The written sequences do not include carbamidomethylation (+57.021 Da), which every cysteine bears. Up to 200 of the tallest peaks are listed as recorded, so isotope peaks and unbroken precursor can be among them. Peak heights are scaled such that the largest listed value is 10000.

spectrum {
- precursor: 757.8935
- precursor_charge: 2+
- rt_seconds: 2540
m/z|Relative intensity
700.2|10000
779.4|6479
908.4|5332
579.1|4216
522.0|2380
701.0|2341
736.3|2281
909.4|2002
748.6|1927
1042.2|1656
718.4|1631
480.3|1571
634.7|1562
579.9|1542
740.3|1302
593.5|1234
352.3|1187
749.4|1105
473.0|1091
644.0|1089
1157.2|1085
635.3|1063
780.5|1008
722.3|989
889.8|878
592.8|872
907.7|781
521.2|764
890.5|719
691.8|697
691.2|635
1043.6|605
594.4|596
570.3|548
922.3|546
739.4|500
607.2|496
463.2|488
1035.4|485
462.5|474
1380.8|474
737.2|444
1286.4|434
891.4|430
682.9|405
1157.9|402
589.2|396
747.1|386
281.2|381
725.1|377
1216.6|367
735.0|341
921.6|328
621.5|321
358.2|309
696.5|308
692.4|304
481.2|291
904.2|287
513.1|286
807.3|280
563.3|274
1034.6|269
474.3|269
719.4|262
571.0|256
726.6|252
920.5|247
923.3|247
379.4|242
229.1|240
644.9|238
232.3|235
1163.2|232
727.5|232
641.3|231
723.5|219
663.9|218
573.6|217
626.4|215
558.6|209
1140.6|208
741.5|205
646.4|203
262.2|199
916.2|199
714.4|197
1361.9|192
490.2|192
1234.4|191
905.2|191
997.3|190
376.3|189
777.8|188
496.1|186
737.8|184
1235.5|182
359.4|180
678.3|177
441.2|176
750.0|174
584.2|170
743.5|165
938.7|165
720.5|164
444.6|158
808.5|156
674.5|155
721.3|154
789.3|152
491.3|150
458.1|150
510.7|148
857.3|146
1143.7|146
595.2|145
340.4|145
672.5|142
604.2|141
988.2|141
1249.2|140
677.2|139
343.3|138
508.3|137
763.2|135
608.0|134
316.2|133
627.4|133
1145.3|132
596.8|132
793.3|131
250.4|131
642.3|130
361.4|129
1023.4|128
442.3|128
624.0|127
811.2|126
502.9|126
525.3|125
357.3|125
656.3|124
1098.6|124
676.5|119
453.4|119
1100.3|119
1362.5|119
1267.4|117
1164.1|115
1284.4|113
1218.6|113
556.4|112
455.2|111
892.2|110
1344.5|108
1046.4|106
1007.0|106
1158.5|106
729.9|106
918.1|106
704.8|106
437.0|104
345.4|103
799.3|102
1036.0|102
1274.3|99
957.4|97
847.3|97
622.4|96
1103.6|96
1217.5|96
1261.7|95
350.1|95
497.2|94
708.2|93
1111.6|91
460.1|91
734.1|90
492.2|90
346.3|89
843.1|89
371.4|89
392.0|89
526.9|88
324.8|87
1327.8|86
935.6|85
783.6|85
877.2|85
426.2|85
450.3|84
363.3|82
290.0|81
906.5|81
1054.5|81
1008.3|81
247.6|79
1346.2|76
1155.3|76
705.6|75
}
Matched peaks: y3 (281.2); y4 (352.3); y5 (480.3); y6 (593.5); y7 (722.3); y8 (779.4); y9 (908.4); y10 2+ (522.0); y12 2+ (644.0); y13 2+ (700.2); b2 (229.1); b3 (358.2); b4 (473.0); b5 (607.2); b6 (736.3); b8 (922.3); b9 (1035.4); y5-NH3 (463.2); y11-NH3 (1140.6); b5-H2O (589.2); b6-H2O (718.4); b11-H2O (1216.6); y11 2+ or a5 (579.1); precursor-H2O 2+ (748.6); y5 iso1 (481.2); y6 iso1 (594.4); b6 iso1 (737.2); y8 iso1 (780.5); y9 iso1 (909.4); b8 iso1 (923.3); b11-H2O iso1 (1217.5)
Hits:
1) DLEDK(+6)EGEIQAGAK(+6) (confident)
Elemental formula: C50[13C]12H103N17O26
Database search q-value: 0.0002
Protein: Cytoplasmic dynein 1 intermediate chain 2 (Dync1i2, O88487)
Position in protein: 225-238
Species: Mus musculus
Measured neutral mass: 1513.772 Da
Order not shown by the fragments: G12-K14

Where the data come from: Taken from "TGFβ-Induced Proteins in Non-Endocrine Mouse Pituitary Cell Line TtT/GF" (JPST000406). In terms of species, the sample is from Mus musculus. The study asks which proteins are induced by TGFβ in the mouse pituitary cell line TtT/GF, which has folliculostellate and pericyte-like properties. SILAC was used: vehicle-treated cells in light medium were mixed with heavy-labelled cells treated with TGFβ or with the TGFβ receptor I inhibitor SB431542, in three experiments, with fractionated samples measured twice. Recorded for this sample: strain: TtT/GF; material: cultured cells; silac mix: vehicle (light) and SB431542 TGFβ receptor I inhibitor (heavy); fraction: fraction 1. Digestion protease: trypsin. The mass spectrometer used for acquisition was LTQ Orbitrap. Fragment tolerance: 0.5 m/z.